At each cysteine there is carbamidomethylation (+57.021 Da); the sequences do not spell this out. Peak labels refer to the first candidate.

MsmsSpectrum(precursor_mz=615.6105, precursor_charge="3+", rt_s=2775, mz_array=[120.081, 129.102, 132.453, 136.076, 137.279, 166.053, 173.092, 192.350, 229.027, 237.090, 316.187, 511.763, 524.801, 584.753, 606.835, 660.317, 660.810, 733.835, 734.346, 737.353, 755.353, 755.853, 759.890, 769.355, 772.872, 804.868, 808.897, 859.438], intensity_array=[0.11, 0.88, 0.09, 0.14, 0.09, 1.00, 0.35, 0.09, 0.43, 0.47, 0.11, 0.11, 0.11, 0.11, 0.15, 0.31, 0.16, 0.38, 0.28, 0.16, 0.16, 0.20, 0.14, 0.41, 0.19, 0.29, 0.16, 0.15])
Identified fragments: 166.05 (y1 +M[Oxidation]); 237.09 (y2 +A); 660.32 (b11++); 733.84 (b12++ +M[Oxidation]); 769.36 (b13++ +A); 804.87 (b14++ +A); 173.09 (y2-CH4SO); 136.08 (Imm-Y)
Putative peptide: KLAEQAERYDDM[Oxidation]AAAM[Oxidation]
Assignment confidence: 90%
Modified residues: oxidation on M12 and oxidation on M16 | Formula: C75H121N21O29S2 | Calculated monoisotopic mass: 1843.8080 Da | Error: +0.9 ppm | Order not shown by the fragments: K1-D11

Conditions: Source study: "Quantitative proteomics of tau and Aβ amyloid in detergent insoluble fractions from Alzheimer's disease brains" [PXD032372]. Source organism: Homo sapiens. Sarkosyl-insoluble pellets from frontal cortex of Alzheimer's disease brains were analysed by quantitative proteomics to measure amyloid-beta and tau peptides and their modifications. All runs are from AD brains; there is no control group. The protease here was Lys-N. Instrument: Orbitrap Eclipse; fragmentation: HCD.